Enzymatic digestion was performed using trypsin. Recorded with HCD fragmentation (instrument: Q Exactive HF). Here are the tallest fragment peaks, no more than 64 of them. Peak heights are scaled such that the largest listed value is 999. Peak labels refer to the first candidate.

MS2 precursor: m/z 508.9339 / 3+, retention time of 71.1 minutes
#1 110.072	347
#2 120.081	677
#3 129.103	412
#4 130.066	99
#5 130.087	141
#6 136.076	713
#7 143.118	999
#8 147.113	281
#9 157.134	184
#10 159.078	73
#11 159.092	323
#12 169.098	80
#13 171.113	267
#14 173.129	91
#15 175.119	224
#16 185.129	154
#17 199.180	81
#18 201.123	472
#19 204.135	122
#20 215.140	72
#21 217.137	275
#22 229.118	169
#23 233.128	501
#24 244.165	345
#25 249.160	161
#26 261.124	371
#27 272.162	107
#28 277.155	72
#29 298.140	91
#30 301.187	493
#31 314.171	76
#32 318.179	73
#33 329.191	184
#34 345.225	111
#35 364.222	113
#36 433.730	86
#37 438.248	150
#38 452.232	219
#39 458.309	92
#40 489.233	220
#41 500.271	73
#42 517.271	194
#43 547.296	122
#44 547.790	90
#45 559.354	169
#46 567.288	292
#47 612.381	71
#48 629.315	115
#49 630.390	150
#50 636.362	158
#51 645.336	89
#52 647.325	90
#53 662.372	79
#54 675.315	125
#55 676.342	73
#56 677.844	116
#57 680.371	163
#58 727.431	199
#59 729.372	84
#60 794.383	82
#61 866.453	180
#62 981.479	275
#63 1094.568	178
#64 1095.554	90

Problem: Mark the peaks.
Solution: 110.072 -> imm H | 129.103 -> y1-H2O | 130.087 -> y1-NH3 | 136.076 -> imm Y | 143.118 -> a2 | 147.113 -> y1 | 159.092 -> imm W | 171.113 -> b2 | 201.123 -> int LD-CO | 204.135 -> y2 | 229.118 -> int LD | 233.128 -> int PY-CO | 249.160 -> int YL-CO | 261.124 -> int PY | 277.155 -> int YL | 301.187 -> y3 | 433.730 -> y7²⁺ | 438.248 -> y4 | 452.232 -> y11³⁺ | 489.233 -> int PYLD | 547.790 -> y9²⁺ | 567.288 -> y5 | 629.315 -> y10²⁺ | 675.315 -> int PYLDW | 677.844 -> y11²⁺ | 680.371 -> y6 | 866.453 -> y7 | 981.479 -> y8 | 1094.568 -> y9

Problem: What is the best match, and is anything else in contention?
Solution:
1. GIPYLDWIEHPGK (confident)